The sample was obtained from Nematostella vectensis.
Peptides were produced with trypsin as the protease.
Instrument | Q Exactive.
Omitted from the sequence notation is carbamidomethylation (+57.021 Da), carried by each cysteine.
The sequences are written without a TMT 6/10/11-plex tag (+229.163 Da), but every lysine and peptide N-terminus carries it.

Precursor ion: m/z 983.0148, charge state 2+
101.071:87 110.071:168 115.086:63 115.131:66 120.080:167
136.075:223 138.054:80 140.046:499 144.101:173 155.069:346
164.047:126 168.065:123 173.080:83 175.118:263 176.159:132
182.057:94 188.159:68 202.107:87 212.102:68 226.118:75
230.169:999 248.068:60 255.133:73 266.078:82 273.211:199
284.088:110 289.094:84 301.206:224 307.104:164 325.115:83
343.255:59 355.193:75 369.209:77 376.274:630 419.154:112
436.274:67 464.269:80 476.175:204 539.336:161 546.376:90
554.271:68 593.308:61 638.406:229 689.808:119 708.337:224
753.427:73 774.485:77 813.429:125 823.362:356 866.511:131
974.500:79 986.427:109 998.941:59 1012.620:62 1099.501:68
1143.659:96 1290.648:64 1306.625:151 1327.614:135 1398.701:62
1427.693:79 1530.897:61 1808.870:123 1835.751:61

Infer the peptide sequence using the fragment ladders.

In neutral form, the 2+ precursor at m/z 983.0148 has a mass of 1964.015 Da.

y ladder as read from the C-terminus, with water plus a proton (19.018) as the base:
y1 376.274: +357.256 = K(+229.16)
y2 539.336: +163.062 = Y
y3 638.406: +99.070 = V
y4 753.427: +115.021 = D
y5 866.511: +113.084 = L/I
Taking the last y ion from MH+ leaves 1098.51 = residues left unassigned

b ladder from the N-terminus, baseline proton = 1.007:
b1 301.206: +300.199 = A with the terminal +229.16
b2 464.269: +163.063 = Y
b3 593.308: +129.039 = E
b4 708.337: +115.029 = D
b5 823.362: +115.025 = D
b6 986.427: +163.065 = Y
b7 1099.501: +113.074 = L/I
b9 1327.614: +228.113 = a gap that could be D + L/I, or E + V, or M + P
From: last b ion; to: whole peptide (MH+ - H2O); difference: 619.40 = residues left unassigned

The peptide in the match is AYEDDYLLDVYK, at 1964.018 Da by calculation. The steps do not tell L from I, so the letters chosen there are not shown by the ladders.

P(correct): 0.99
Interpreted peaks:
376.274: y1
539.336: y2
638.406: y3
753.427: y4
866.511: y5
301.206: b1
464.269: b2
593.308: b3
708.337: b4
823.362: b5
986.427: b6
1099.501: b7
1327.614: b9
273.211: a1
436.274: a2
974.500: prec-NH3^2
136.075: imm(Y)
230.169: whole tag